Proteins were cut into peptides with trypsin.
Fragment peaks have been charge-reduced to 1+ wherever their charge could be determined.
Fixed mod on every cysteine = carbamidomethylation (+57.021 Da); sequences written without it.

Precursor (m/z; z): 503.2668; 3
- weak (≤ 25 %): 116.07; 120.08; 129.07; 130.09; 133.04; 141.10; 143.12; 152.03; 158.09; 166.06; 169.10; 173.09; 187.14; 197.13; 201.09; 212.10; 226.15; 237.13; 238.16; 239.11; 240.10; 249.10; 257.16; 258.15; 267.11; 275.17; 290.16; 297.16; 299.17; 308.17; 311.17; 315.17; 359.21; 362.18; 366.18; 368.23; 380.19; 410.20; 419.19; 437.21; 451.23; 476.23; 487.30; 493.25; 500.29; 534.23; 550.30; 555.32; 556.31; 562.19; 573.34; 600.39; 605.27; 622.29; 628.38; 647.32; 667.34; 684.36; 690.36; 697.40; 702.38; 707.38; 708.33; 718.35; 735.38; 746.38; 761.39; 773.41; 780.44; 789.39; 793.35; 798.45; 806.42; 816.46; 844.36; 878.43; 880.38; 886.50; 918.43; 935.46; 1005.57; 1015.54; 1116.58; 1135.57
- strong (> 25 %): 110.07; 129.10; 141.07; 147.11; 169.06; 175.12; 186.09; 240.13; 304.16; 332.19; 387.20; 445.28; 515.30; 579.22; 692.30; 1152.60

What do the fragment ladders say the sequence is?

Precursor: m/z 503.2668; charge: 3+; neutral mass: 1506.779 Da.

y fragments, read from the C-terminus, starting with one water and one proton (19.018):
y1 147.11: +128.09 = K
y2 275.17: +128.06 = Q
y3 332.19: +57.02 = G
y4 445.28: +113.09 = L/I
y5 573.34: +128.06 = Q
y6 702.38: +129.04 = E
y7 773.41: +71.03 = A
y8 886.50: +113.09 = L/I
y9 1015.54: +129.04 = E
y10 1152.60: +137.06 = H
Gap between the last y ion and the whole peptide (MH+): 355.19 = a stretch that the mass alone does not identify

Start at 1.007 (a proton) and follow the b series from the N-terminus:
b2 186.09: +185.08 = a mass that would fit A + N, or G + Q
b(n) 493.25: +307.16 = a stretch that the mass alone does not identify
b(n) 622.29: +129.04 = E
b(n) 735.38: +113.09 = L/I
b(n) 806.42: +71.04 = A
b(n) 935.46: +129.04 = E

b 186.09 plus y 1152.60 differs from the neutral mass plus two protons by 170.10 = a mass that would fit A + V, or G + L/I

From these steps alone: [185.08 Da][170.10 Da]HELAEQLGQK. I and L are not distinguished.

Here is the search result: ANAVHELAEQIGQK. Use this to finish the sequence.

- AN: calculated 185.080, observed 185.08
- AV: calculated 170.106, observed 170.10
Its calculated mass is 1506.779 Da, and the precursor gives 1506.779.

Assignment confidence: almost certain, 99%
Labelled peaks: 110.07 H immonium; 129.10 y1-H2O; 130.09 y1-NH3; 147.11 y1; 158.09 a2; 169.06 b2-NH3; 186.09 b2; 239.11 b3-H2O; 240.10 b3-NH3; 257.16 y2-H2O; 258.15 y2-NH3; 275.17 y2; 299.17 QIG internal; 308.17 AVH internal; 315.17 y3-NH3; 332.19 y3; 362.18 HEL-H2O internal; 366.18 VHE internal; 380.19 HEL internal; 437.21 AVHE internal; 445.28 y4; 451.23 HELA internal; 476.23 b5-NH3; 493.25 b5; 556.31 y5-NH3; 573.34 y5; 605.27 b6-NH3; 622.29 b6; 684.36 y6-H2O; 702.38 y6; 707.38 a7; 718.35 b7-NH3; 735.38 b7; 773.41 y7; 789.39 b8-NH3; 806.42 b8; 886.50 y8; 918.43 b9-NH3; 935.46 b9; 1015.54 y9; 1135.57 y10-NH3; 1152.60 y10